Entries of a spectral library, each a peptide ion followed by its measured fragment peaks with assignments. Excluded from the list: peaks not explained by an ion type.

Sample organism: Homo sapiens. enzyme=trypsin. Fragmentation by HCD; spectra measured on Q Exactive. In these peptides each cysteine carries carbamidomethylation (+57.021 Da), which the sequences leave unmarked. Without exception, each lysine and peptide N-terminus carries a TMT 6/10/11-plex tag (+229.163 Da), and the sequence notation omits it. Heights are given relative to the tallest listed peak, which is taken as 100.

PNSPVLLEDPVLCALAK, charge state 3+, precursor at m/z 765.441
Peak: 169.134 / 34 [int PV-CO]
Peak: 197.129 / 27 [int PV]
Peak: 213.087 / 9 [int DP]
Peak: 215.139 / 4 [int LE-CO]
Peak: 230.170 / 100 [intact tag]
Peak: 243.134 / 12 [int LE]
Peak: 310.213 / 8 [int PVL]
Peak: 312.156 / 11 [int DPV]
Peak: 345.159 / 10 [int LCA]
Peak: 358.161 / 8 [int LED]
Peak: 376.276 / 96 [y1]
Peak: 441.266 / 8 [b2]
Peak: 447.313 / 71 [y2]
Peak: 528.299 / 14 [b3]
Peak: 560.397 / 38 [y3]
Peak: 631.433 / 35 [y4]
Peak: 696.428 / 13 [a5]
Peak: 724.419 / 74 [b5]
Peak: 791.466 / 38 [y5]
Peak: 809.511 / 8 [a6]
Peak: 837.505 / 68 [b6]
Peak: 904.552 / 15 [y6]
Peak: 950.593 / 18 [b7]
Peak: 1079.633 / 24 [b8]
Peak: 1194.658 / 59 [b9]
Estimated probability: 0.99

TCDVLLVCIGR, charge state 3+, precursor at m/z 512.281
Peak: 133.043 / 3 [C(cam) immonium]
Peak: 158.092 / 5 [y1-NH3]
Peak: 175.119 / 12 [y1]
Peak: 215.114 / 3 [y2-NH3]
Peak: 230.170 / 33 [intact tag]
Peak: 232.141 / 6 [y2]
Peak: 246.127 / 12 [int CI-CO]
Peak: 260.106 / 7 [int VC]
Peak: 274.121 / 5 [int CI]
Peak: 328.198 / 3 [y3-NH3]
Peak: 331.218 / 5 [b1]
Peak: 345.223 / 6 [y3]
Peak: 373.190 / 4 [int LVC]
Peak: 488.227 / 4 [y4-NH3]
Peak: 491.248 / 8 [b2]
Peak: 505.255 / 28 [y4]
Peak: 604.323 / 32 [y5]
Peak: 606.275 / 100 [b3]
Peak: 677.352 / 4 [a4]
Peak: 705.343 / 41 [b4]
Peak: 717.408 / 24 [y6]
Peak: 790.434 / 5 [a5]
Peak: 818.427 / 21 [b5]
Peak: 830.491 / 9 [y7]
Peak: 931.507 / 3 [b6]
Estimated probability: 0.99

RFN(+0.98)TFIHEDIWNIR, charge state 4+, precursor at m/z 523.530
Peak: 120.081 / 9 [F immonium]
Peak: 158.092 / 4 [y1-NH3]
Peak: 159.092 / 13 [W immonium]
Peak: 175.119 / 15 [y1]
Peak: 193.639 / 9 [b1 2+]
Peak: 200.139 / 3 [int NI-CO]
Peak: 221.128 / 10 [int TF-CO]
Peak: 228.134 / 3 [int NI]
Peak: 230.170 / 13 [intact tag]
Peak: 249.123 / 5 [int TF]
Peak: 267.109 / 5 [int HE]
Peak: 271.176 / 3 [y2-NH3]
Peak: 288.204 / 4 [y2]
Peak: 301.130 / 5 [int WN]
Peak: 324.687 / 100 [b3 2+]
Peak: 364.125 / 3 [int HED-H2O]
Peak: 375.211 / 8 [b4 2+]
Peak: 382.136 / 7 [int HED]
Peak: 385.219 / 3 [y3-NH3]
Peak: 402.246 / 9 [y3]
Peak: 448.745 / 12 [b5 2+]
Peak: 495.219 / 3 [int IHED]
Peak: 499.266 / 3 [int TFIH]
Peak: 505.287 / 8 [b6 2+]
Peak: 516.313 / 3 [b2-NH3]
Peak: 571.299 / 3 [y4-NH3]
Peak: 588.325 / 16 [y4]
Peak: 631.339 / 3 [b3-NH3]
Peak: 648.367 / 9 [b3]
Peak: 695.851 / 3 [b9 2+]
Peak: 696.354 / 3 [b9 2+ M+1]
Peak: 701.409 / 16 [y5]
Peak: 816.437 / 13 [y6]
Peak: 868.486 / 4 [a5]
Peak: 896.482 / 3 [b5]
Peak: 945.479 / 10 [y7]
Peak: 1082.535 / 6 [y8]
Estimated probability: 0.99